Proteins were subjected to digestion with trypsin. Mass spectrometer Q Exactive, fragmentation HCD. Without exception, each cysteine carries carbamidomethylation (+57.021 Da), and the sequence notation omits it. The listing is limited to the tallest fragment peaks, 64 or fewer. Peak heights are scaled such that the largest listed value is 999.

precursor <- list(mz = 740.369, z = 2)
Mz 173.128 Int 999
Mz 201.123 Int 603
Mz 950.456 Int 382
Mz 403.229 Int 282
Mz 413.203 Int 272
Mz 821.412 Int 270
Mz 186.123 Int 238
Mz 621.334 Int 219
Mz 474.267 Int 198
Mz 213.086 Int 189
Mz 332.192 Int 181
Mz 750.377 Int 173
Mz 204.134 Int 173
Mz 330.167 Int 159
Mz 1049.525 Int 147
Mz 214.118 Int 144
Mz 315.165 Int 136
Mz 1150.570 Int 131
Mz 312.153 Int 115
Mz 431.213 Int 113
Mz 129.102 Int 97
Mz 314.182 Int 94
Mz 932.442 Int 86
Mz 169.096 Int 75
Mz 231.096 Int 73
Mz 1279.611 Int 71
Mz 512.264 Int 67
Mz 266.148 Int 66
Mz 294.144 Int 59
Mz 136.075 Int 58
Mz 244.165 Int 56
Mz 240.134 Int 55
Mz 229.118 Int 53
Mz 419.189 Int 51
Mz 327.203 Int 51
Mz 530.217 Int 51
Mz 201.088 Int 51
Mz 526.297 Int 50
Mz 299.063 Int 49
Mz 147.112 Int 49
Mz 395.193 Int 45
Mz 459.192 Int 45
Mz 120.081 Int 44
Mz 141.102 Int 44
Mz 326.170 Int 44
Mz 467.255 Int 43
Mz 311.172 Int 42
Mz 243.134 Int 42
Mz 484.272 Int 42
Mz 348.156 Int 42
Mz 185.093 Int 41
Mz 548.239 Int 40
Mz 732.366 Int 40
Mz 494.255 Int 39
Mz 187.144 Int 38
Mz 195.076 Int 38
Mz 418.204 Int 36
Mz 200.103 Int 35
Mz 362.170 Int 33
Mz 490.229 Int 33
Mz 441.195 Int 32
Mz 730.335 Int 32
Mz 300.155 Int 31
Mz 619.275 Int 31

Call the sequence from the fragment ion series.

The precursor is at m/z 740.369, its charge is 2+, and its neutral mass is 1478.723 Da.

y series read C-terminus first; origin at water plus a proton (19.018):
y1 147.112: +128.094 = K
y2 204.134: +57.022 = G
y3 332.192: +128.058 = Q
y4 403.229: +71.037 = A
y5 474.267: +71.038 = A
y6 621.334: +147.067 = F
y7 750.377: +129.043 = E
y8 821.412: +71.035 = A
y9 950.456: +129.044 = E
y10 1049.525: +99.069 = V
y11 1150.570: +101.045 = T
y12 1279.611: +129.041 = E
Step from the last y ion to MH+: 200.12 = perhaps L/I + S, or T + V (order unknown)

b series from the N-terminal end, starting value H+ (1.007):
b2 201.123: +200.116 = perhaps L/I + S, or T + V (order unknown)
b3 330.167: +129.044 = E
b4 431.213: +101.046 = T

Sequence with mass gaps: [gap 200.116]ETVEAEFAAQGK.

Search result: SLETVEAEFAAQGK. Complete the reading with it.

The gap of 200.116 is SL, calculated 200.116.
The peptide's calculated mass is 1478.725 Da.

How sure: 0.99
Identified fragments: 147.112: y1, 204.134: y2, 332.192: y3, 403.229: y4, 474.267: y5, 621.334: y6, 750.377: y7, 821.412: y8, 950.456: y9, 1049.525: y10, 1150.570: y11, 1279.611: y12, 201.123: b2, 330.167: b3, 431.213: b4, 129.102: y1-H2O, 186.123: y2-H2O, 314.182: y3-H2O, 315.165: y3-NH3, 732.366: y7-H2O, 932.442: y9-H2O, 312.153: b3-H2O, 413.203: b4-H2O, 173.128: a2, 200.103: int AQ, 201.088: int EA, 213.086: int ET-H2O, 229.118: int VE, 231.096: int ET, 243.134: int LE, 300.155: int VEA, 348.156: int AEF, 418.204: int FAAQ, 419.189: int AEFA, 120.081: F immonium